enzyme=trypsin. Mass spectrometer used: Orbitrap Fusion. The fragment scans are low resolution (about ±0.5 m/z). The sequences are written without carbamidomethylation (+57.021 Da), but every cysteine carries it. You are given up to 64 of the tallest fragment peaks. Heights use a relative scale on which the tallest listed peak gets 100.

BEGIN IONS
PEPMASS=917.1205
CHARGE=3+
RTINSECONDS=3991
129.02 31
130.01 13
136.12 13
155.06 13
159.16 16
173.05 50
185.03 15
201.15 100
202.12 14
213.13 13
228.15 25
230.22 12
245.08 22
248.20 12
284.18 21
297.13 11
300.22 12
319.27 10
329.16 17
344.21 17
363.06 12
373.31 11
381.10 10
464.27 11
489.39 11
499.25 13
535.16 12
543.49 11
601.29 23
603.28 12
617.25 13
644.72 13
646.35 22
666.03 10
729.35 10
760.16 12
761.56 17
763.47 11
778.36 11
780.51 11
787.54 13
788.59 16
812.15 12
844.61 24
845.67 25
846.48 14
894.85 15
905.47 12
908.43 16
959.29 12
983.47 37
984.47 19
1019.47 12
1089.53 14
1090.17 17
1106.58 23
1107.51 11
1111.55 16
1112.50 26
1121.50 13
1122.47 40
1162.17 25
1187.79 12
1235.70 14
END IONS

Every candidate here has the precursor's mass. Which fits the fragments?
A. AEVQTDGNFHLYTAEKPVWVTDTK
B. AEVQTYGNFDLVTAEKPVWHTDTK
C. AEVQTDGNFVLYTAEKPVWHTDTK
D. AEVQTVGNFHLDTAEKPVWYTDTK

Result: C, AEVQTDGNFVLYTAEKPVWHTDTK. Matched b and y ions by option: 8 for A, 9 for B, 13 for C and 6 for D.

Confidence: high
Peak labels: {"y2": 248.20, "y3": 363.06, "y4": 464.27, "y5": 601.29, "y6": 787.54, "y8": 983.47, "y9": 1111.55, "y13 2+": 788.59, "y15 2+": 894.85, "b2": 201.15, "b3": 300.22, "y1-H2O": 129.02, "y2-H2O": 230.22, "a2": 173.05, "imm(Y)": 136.12, "imm(W)": 159.16, "y8 isotope": 984.47}